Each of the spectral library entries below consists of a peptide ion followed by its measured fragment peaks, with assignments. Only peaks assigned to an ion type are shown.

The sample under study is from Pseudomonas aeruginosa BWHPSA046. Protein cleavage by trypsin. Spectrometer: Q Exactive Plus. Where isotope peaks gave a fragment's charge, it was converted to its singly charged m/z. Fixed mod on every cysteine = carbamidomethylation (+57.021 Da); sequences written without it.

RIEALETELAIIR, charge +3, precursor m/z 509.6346
127.086	68	b2-NH3++
175.119	67	y1
191.118	30	b3-H2O++
288.203	25	y2
399.235	16	b3
401.286	38	y3
462.743	15	b8-H2O++
470.271	45	b4
472.324	100	y4
583.356	72	b5
585.408	92	y5
712.398	56	b6
795.437	20	b7-H2O
815.491	36	y7
Confidence in the match: 0.99